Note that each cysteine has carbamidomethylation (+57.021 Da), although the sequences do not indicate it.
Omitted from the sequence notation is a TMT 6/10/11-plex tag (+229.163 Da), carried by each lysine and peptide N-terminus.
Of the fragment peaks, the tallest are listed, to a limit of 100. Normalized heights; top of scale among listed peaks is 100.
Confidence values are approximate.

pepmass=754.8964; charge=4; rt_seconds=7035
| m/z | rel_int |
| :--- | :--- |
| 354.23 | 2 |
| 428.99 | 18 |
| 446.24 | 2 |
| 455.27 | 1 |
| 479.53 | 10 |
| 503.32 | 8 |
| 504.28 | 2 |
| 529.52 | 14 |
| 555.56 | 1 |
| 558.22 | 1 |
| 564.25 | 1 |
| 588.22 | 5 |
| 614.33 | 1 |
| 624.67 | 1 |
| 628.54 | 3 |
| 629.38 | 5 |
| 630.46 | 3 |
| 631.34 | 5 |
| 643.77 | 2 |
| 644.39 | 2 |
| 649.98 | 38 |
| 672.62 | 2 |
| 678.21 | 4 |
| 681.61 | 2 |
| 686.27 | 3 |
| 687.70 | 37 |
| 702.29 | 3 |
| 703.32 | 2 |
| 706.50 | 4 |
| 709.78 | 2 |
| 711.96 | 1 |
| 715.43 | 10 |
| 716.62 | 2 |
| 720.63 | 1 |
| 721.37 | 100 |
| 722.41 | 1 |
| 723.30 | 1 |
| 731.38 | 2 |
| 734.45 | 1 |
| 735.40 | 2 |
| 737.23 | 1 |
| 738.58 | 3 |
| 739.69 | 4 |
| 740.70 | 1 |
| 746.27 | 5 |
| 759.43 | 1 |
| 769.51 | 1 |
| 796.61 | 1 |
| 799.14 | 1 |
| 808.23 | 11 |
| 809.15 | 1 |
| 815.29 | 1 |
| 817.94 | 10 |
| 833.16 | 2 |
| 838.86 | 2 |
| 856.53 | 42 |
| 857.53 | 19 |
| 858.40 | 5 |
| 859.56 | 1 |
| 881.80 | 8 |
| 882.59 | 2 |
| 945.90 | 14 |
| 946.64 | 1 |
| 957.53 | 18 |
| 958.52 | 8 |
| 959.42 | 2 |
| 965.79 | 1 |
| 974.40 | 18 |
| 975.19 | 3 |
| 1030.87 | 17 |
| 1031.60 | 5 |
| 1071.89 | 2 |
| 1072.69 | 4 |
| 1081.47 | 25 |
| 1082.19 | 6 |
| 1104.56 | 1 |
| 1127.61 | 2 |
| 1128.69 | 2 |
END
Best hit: KEELVPSEEDFQGITPGAQGPSSR
Certainty: 0.99
Formula: C125[13C]8H212N32[15N]2O45; Calculated mass: 3015.5555 Da; Share of listed intensity explained: 42%; Species: Homo sapiens
What each peak is: 428.99 y9++ | 446.24 y4 | 479.53 y10++ | 503.32 y5 | 504.28 y5 M+1 | 529.52 b5++ | 628.54 y13++ | 631.34 y6 | 808.23 b10++ | 856.53 y9 | 857.53 y9 M+1 | 881.80 b11++ | 945.90 b12++ | 957.53 y10 | 974.40 b13++ | 1030.87 b14++ | 1081.47 b15++ | 1127.61 y12 | 1128.69 y12 M+1

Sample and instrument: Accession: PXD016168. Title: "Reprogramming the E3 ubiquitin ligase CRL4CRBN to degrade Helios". The sample derives from Homo sapiens. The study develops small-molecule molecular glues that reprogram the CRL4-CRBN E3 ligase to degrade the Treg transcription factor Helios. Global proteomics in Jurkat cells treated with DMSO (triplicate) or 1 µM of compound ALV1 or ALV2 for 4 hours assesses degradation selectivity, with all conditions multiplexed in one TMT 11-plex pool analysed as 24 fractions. Sample conditions: run type: fraction series; strain: Jurkat; material: cells; health: T-cell acute lymphoblastic leukemia cell line; time: 4 hours; tmt channels: vehicle (DMSO) x3, ALV1 1 µM, ALV2 1 µM; fraction: 21. The digestion used trypsin. Mass spectrometer: Orbitrap Fusion Lumos. Fragmentation method: CID. Expect fragment mass errors of up to 0.5 m/z.